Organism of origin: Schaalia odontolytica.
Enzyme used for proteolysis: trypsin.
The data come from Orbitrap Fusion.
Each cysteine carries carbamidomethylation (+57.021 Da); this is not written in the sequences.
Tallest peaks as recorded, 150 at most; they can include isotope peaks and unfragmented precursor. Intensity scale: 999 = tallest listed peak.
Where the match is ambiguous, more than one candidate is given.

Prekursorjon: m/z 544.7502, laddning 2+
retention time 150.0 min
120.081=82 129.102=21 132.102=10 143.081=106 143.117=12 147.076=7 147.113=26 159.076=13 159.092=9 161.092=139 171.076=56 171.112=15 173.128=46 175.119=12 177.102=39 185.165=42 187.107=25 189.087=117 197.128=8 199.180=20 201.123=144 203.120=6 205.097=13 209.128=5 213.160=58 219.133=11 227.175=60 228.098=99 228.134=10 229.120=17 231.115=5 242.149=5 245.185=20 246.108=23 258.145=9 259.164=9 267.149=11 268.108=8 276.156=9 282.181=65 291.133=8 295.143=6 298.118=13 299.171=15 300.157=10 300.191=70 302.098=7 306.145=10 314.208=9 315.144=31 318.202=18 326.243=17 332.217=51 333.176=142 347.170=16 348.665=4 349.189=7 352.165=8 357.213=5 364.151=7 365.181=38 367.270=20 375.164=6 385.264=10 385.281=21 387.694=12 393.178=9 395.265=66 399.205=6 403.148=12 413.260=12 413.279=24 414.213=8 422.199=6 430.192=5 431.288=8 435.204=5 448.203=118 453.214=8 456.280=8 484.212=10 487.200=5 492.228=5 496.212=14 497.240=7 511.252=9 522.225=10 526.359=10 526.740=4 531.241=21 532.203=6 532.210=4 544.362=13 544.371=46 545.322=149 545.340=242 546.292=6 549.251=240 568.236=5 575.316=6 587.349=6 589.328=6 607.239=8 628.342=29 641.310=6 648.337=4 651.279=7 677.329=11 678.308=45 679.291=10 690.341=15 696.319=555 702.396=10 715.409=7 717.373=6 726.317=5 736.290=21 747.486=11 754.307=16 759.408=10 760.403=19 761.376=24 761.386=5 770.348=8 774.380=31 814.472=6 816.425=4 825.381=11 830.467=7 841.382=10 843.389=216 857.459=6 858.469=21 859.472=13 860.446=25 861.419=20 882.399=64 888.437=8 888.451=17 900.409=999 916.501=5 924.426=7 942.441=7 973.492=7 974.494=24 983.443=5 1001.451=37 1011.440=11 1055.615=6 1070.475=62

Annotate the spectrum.
120.081 [imm. F], 129.102 [y1-18], 147.113 [y1], 159.076 [int TG], 161.092 [a2], 171.076 [b2-18], 177.102 [int GF-28], 189.087 [b2], 205.097 [int GF], 228.098 [b3-18], 246.108 [b3], 258.145 [y2-18], 267.149 [int FF-28], 276.156 [y2], 295.143 [int FF], 302.098 [int DGE], 306.145 [int TGF], 333.176 [y3], 348.665 [y6^2+], 352.165 [int GFF], 364.151 [int FTD], 365.181 [a4], 375.164 [b4-18], 393.178 [b4], 403.148 [int TDGE], 422.199 [y7^2+], 430.192 [y4-18], 448.203 [y4], 453.214 [int TGFF], 492.228 [y9-18^2+], 531.241 [y5-18], 549.251 [y5], 678.308 [y6-18], 679.291 [y6-17], 696.319 [y6], 825.381 [y7-18], 843.389 [y7], 882.399 [y8-18], 900.409 [y8], 983.443 [y9-18], 1001.451 [y9]

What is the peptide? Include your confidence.
STGFFTDGEK, probability 0.99